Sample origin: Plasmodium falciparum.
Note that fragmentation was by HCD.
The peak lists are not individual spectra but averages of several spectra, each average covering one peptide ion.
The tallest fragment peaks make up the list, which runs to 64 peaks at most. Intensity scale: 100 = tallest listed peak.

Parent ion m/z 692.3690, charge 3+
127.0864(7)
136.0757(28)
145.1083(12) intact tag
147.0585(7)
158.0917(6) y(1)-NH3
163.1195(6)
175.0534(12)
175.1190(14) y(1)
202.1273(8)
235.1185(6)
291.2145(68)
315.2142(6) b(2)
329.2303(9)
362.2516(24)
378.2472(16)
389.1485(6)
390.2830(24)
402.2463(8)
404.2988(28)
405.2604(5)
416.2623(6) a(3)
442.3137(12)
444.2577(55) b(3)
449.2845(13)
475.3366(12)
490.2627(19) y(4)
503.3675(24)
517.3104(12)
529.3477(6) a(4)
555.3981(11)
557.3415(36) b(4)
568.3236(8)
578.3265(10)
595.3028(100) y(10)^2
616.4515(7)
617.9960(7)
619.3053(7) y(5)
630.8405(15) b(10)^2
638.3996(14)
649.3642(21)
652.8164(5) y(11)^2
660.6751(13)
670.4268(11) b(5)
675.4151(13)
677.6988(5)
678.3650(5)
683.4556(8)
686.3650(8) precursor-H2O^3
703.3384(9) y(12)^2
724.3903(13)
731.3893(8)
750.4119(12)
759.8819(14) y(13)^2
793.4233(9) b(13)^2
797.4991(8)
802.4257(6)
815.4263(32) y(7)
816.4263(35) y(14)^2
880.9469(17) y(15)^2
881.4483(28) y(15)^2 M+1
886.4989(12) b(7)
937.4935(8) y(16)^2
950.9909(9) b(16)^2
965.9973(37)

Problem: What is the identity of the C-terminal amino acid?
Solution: That is arginine (R).

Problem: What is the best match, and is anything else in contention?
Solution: [+144.1021]-GIEILTDMSRPVELSDR
Confidence: firm, 99%
Other possibilities: nothing close

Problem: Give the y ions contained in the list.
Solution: y1, y4, y5, y7, y10, y11, y12, y13, y14, y15 and y16.

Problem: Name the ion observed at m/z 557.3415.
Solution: What appears at m/z 557.3415 is b(4), namely the first 4 residues (GIEI), charge 1+.